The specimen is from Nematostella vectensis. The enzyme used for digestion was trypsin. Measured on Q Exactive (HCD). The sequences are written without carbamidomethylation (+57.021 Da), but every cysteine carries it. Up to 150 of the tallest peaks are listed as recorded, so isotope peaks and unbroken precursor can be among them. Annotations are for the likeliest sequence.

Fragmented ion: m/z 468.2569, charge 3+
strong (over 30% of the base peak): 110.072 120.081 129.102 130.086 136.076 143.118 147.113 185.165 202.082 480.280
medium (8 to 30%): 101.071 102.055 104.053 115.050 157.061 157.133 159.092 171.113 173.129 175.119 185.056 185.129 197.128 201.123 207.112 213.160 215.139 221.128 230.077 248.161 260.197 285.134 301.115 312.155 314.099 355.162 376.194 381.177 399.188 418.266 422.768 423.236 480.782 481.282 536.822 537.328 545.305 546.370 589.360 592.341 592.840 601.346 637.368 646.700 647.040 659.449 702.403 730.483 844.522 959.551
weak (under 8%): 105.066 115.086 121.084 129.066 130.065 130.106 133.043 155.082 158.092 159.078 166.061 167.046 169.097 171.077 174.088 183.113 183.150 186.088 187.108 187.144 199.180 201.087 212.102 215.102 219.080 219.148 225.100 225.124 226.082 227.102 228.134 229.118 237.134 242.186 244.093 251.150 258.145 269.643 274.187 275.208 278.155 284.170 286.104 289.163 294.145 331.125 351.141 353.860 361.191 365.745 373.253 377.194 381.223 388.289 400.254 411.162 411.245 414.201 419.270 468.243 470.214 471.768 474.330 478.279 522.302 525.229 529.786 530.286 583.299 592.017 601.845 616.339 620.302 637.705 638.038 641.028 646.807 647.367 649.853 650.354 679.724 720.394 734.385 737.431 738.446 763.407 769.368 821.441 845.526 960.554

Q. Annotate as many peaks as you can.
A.
mz,ion
147.113,y1 +K
248.161,y2 +T
418.266,y4 +GL
659.449,y6 +LK
730.483,y7 +A
365.745,y7++
844.522,y8 +N
422.768,y8++
959.551,y9 +D
480.280,y9++
536.822,y10++ +I
601.346,y11++ +E
202.082,b2 +SN
331.125,b3 +E
129.102,y1-H2O
130.086,y1-NH3
400.254,y4-H2O
201.123,y4-NH3++
471.768,y9-NH3++
592.341,y11-H2O++
649.853,y12-NH3++
185.056,b2-NH3
314.099,b3-NH3
174.088,a2
301.115,int(DNA)
414.201,int(IDNA)
102.055,imm E
130.106,y1-H2O iso1
419.270,y4 iso1
480.782,y9++ iso1
481.282,y9++ iso2
537.328,y10++ iso1
592.840,y11-H2O++ iso1
601.845,y11++ iso1
650.354,y12-NH3++ iso1
845.526,y8 iso1
960.554,y9 iso1

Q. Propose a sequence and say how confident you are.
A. SNEIDNALKGLTK, 99%

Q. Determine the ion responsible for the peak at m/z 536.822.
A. m/z 536.822 is due to y10++, that is, the last 10 residues (IDNALKGLTK), charge 2+.

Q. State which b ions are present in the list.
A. b2 and b3.

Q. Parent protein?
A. Actin-related protein 2/3 complex subunit 5 (NEMVEDRAFT_v1g182709, A7RWB9), residues 87 to 99.